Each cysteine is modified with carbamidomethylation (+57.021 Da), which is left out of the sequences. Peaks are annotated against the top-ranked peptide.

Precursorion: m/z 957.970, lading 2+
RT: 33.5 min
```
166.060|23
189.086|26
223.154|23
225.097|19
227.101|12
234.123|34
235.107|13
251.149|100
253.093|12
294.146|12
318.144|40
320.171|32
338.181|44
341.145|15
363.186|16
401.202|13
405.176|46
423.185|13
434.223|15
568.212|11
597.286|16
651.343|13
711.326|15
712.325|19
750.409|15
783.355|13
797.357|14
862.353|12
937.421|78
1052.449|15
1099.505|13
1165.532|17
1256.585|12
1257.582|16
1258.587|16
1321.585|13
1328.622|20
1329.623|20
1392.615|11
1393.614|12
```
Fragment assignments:
m/z 251.149: b2
m/z 937.421: y8
m/z 338.181: b3
m/z 320.171: b3-H2O
m/z 223.154: a2
m/z 225.097: internal-HS
m/z 1165.532: y10
m/z 363.186: y3
m/z 597.286: y5
m/z 1052.449: y9
m/z 434.223: y4
m/z 341.145: internal-PEN
m/z 750.409: b7
m/z 711.326: y6
m/z 235.107: internal-YA
m/z 401.202: internal-SIEA
m/z 651.343: b6
m/z 227.101: internal-PE
Candidate peptides:
1. LHSIEAVIDPENYASEK (0.99)
Modifications: none; Cleavages seen: 10 of 16; Source protein: GCN5-related N-acetyltransferase (Fjoh_3439, A5FEB4)

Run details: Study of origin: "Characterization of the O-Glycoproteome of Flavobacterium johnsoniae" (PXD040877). Species of origin: Flavobacterium johnsoniae UW101. Conditions of this sample: strain: UW101; material: soluble fraction; extract: SDS-PAGE gel bands, trypsin digest. The peptides result from digestion with trypsin. Data acquired on Orbitrap Fusion Lumos.